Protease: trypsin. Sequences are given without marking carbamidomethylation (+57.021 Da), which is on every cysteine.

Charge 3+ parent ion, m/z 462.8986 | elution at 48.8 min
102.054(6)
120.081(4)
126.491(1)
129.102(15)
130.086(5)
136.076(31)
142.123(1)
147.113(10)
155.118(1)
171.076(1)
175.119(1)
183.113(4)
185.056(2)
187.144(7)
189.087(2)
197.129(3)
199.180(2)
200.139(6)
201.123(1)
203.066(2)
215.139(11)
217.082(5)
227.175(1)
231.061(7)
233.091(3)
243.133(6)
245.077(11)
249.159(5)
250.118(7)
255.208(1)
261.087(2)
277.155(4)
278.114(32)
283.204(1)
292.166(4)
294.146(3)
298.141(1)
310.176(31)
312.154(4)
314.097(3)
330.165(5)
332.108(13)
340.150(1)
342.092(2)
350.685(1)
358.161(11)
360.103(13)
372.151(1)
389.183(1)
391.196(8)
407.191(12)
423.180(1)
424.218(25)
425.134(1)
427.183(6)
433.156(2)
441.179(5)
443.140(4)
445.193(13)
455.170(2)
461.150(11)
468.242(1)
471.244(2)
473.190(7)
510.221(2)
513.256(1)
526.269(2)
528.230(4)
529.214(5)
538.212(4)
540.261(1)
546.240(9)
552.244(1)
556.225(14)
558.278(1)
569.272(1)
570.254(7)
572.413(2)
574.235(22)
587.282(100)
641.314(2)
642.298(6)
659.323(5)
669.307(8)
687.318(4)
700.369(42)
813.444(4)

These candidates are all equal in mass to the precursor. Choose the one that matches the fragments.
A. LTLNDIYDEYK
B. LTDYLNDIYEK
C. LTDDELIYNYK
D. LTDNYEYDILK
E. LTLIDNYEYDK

Choose C, LTDDELIYNYK.

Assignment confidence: 99%
Matched peaks: 587.28 y4+; 700.37 y5+; 278.11 int YN; 310.18 y2+; 136.08 imm Y; 424.22 y3+; 574.24 b5+; 129.10 y1-H2O+; 556.23 b5-H2O+; 445.19 b4+; 360.10 int DDE; 332.11 int TDD; 407.19 y3-NH3+; 245.08 int DE; 461.15 int TDDE; 215.14 b2+; 358.16 int DEL; 147.11 y1+; 546.24 a5+; 669.31 b6-H2O+; 391.20 int IYN; 250.12 int YN-CO; 187.14 a2+; 473.19 int DDEL; 231.06 int DD; 570.25 y4-NH3+; 427.18 b4-H2O+; 243.13 int EL; 102.05 imm E; 659.32 a6+; 217.08 int TD; 130.09 y1-NH3+; 441.18 int YNY; 330.17 b3+; 249.16 int IY-CO; 813.44 y6+; 312.15 b3-H2O+; 687.32 b6+; 277.16 int IY; 292.17 y2-H2O+; 314.10 int TDD-H2O; 294.15 y4++; 197.13 b2-H2O+; 199.18 int LI-CO; 342.09 int DDE-H2O; 471.24 int DELI; 189.09 int TD-CO; 203.07 int DD-CO; 569.27 y4-H2O+; 350.69 y5++; 227.18 int LI; 340.15 int DEL-H2O